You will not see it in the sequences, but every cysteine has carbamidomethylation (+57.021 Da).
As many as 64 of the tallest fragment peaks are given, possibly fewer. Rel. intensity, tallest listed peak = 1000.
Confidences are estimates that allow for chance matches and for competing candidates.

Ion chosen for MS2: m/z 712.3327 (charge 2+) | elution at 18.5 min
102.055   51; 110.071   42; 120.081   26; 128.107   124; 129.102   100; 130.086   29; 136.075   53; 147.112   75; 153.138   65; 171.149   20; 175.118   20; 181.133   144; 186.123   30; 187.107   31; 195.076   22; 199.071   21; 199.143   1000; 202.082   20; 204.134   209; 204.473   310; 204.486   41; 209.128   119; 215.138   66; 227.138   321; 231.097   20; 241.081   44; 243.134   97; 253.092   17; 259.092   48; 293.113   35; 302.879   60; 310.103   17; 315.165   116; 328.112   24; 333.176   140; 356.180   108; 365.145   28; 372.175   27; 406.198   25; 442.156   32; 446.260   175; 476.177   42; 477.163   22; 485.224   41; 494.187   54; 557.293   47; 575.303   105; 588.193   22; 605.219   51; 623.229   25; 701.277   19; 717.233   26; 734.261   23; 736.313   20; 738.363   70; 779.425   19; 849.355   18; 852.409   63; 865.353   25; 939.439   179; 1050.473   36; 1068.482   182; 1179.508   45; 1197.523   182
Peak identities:
* 147.112 = y1
* 204.134 = y2
* 333.176 = y3
* 446.260 = y4
* 575.303 = y5
* 738.363 = y6
* 852.409 = y7
* 939.439 = y8
* 1068.482 = y9
* 1197.523 = y10
* 227.138 = b2
* 356.180 = b3
* 485.224 = b4
* 849.355 = b7
* 129.102 = y1-H2O
* 130.086 = y1-NH3
* 186.123 = y2-H2O
* 187.107 = y2-NH3
* 315.165 = y3-H2O
* 557.293 = y5-H2O
* 1050.473 = y9-H2O
* 1179.508 = y10-H2O
* 209.128 = b2-H2O
* 199.143 = a2
* 202.082 = internal SN
* 215.138 = internal LE-CO
* 231.097 = internal EE-CO
* 241.081 = internal EE-H2O
* 243.134 = internal LE
* 259.092 = internal EE
* 293.113 = internal YE
* 365.145 = internal SNY
* 372.175 = internal LEE
* 406.198 = internal YEL
* 494.187 = internal ESNY
* 102.055 = imm(E)
* 136.075 = imm(Y)
Possible peptides:
* [Acetyl]-ALEESNYELEGK (80%)
Neutral mass: 1422.651 Da

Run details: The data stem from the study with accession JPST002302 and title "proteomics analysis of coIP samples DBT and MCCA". The specimen is from Mus musculus. Experimental condition: genotype: wild type; treatment: IgG control pull-down. The protease here was trypsin. Spectra were recorded on Q Exactive using HCD fragmentation.